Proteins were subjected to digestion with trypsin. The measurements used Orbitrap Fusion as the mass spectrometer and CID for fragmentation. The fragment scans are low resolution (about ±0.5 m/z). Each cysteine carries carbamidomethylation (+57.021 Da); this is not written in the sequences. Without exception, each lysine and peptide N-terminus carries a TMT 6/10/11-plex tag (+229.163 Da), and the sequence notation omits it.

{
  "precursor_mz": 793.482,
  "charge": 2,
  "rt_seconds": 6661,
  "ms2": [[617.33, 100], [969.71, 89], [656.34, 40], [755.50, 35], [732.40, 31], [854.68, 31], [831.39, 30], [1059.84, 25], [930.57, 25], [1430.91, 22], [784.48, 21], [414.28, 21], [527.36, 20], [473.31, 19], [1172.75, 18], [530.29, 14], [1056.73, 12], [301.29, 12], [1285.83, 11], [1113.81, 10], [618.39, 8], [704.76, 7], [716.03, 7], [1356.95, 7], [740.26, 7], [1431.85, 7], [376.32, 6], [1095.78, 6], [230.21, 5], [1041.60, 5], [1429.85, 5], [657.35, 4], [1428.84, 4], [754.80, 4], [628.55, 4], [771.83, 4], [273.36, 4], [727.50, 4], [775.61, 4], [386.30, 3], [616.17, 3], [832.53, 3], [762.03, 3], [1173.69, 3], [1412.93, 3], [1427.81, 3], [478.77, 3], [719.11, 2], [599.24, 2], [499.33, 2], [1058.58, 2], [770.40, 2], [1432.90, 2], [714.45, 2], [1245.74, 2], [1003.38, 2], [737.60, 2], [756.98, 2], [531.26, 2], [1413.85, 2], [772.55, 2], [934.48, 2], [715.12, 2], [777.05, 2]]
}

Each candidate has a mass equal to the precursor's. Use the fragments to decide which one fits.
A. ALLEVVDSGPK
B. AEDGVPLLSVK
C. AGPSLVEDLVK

Candidate A: ALLEVVDSGPK. Counting the matched b and y ions gives 19 for A, 4 for B and 5 for C.

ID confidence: 0.99
Labelled peaks:
273.36 → a1
301.29 → b1
376.32 → y1
386.30 → a2
414.28 → b2
473.31 → y2
499.33 → a3
527.36 → b3
530.29 → y3
531.26 → y3 M+1
617.33 → y4
618.39 → y4 M+1
628.55 → a4
656.34 → b4
657.35 → b4 M+1
714.45 → y5-H2O
727.50 → a5
732.40 → y5
755.50 → b5
784.48 → precursor-H2O^2
831.39 → y6
832.53 → y6 M+1
854.68 → b6
930.57 → y7
969.71 → b7
1041.60 → y8-H2O
1056.73 → b8
1059.84 → y8
1095.78 → b9-H2O
1113.81 → b9
1172.75 → y9
1173.69 → y9 M+1
1285.83 → y10